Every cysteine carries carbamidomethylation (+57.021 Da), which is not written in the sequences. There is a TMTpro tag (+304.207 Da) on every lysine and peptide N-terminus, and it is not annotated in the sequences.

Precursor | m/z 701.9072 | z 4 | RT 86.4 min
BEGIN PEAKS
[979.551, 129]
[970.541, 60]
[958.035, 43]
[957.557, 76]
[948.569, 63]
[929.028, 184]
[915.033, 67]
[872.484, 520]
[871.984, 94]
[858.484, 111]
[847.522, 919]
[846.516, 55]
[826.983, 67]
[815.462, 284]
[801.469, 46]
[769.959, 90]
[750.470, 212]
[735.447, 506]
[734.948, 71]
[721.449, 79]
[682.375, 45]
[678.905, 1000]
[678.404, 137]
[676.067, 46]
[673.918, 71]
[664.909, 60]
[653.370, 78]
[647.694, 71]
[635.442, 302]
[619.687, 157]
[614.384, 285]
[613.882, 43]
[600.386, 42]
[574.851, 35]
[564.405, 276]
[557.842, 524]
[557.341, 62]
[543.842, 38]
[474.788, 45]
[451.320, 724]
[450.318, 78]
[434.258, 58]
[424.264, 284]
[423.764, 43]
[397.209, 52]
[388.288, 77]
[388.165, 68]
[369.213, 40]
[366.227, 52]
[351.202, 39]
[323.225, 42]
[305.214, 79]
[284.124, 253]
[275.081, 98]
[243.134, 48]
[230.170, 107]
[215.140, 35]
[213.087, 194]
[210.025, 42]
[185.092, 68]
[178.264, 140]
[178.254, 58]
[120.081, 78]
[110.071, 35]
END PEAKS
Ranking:
1. EFTKLEICNLTPDALK | very high, 99%
Elemental formula: C108[13C]21H213N23[15N]6O36S
Theoretical neutral mass: 2803.5975 Da
Precursor error: +0.8 ppm
Intensity explained: 76%
Cleavages seen: 14 of 15
Neutral mass: 2803.600 Da
Peaks accounted for: 120.08 Imm-F; 185.09 int(PD-CO); 213.09 int(PD); 215.14 int(LT); 243.13 int(LE); 275.08 int(CN); 284.12 int(PDA); 305.21 tag ion; 388.17 int(ICN); 397.21 int(PDAL); 424.26 y_5^2+; 434.26 b_1; 451.32 y_1; 474.79 y_6^2+; 557.84 b_4^2+; 564.41 y_2; 614.38 b_5^2+; 635.44 y_3; 678.91 b_6^2+; 682.38 b_3; 735.45 b_7^2+; 750.47 y_4; 815.46 b_8^2+; 847.52 y_5; 872.48 b_9^2+; 929.03 b_10^2+; 948.57 y_6; 970.54 b_11-H2O^2+; 979.55 b_11^2+

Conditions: Sample source (organism): Mus musculus. Sample details: material: heart. The proteins were cleaved with trypsin. Instrument: Orbitrap Fusion Lumos, HCD.